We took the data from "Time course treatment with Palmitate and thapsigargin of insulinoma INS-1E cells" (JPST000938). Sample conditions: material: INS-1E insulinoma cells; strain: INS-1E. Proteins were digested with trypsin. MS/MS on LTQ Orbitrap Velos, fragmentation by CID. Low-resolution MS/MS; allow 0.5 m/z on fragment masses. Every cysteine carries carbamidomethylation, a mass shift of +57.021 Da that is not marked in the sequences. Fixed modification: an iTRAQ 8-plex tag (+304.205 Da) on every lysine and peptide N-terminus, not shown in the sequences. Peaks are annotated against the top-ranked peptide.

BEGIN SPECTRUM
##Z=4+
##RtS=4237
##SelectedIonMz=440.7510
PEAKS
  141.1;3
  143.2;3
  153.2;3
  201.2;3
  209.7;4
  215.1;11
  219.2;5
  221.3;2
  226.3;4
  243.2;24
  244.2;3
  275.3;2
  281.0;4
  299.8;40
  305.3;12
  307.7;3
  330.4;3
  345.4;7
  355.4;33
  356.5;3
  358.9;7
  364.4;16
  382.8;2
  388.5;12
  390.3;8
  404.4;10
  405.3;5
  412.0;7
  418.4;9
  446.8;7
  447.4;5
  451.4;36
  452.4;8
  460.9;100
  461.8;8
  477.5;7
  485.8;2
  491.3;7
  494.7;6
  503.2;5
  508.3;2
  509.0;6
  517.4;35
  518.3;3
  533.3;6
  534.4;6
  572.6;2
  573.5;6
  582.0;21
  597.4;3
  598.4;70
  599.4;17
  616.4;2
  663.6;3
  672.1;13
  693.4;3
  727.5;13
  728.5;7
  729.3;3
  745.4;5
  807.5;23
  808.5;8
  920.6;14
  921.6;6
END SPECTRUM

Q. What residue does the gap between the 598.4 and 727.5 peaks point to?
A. Gap 129.1: glutamate (E), residue mass 129.0.

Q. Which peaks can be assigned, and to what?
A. 451.4 [y1 +K] | 226.3 [y1++] | 598.4 [y2 +F] | 299.8 [y2++] | 727.5 [y3 +E] | 364.4 [y3++] | 477.5 [y5++ +LL] | 534.4 [y6++ +N] | 672.1 [y8++ +DC] | 418.4 [b1 +I] | 533.3 [b2 +D] | 693.4 [b3 +C] | 807.5 [b4 +N] | 404.4 [b4++] | 920.6 [b5 +L] | 460.9 [b5++] | 517.4 [b6++ +L] | 582.0 [b7++ +E] | 390.3 [a1] | 452.4 [y1 13C] | 599.4 [y2 13C] | 728.5 [y3 13C] | 808.5 [b4 13C] | 921.6 [b5 13C]

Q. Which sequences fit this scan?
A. IDCNLLEFK [99%]

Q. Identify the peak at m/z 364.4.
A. Assignment for m/z 364.4: y3++, i.e. the last 3 residues (EFK), charge 2+.

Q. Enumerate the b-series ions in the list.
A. b1, b2, b3, b4, b5, b6 and b7.

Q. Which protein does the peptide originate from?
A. V-type proton ATPase subunit C 1 (Atp6v1c1, Q5FVI6, Rattus norvegicus), residues 374 to 382 (shared; other genes: 1).

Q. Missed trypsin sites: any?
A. Zero missed sites.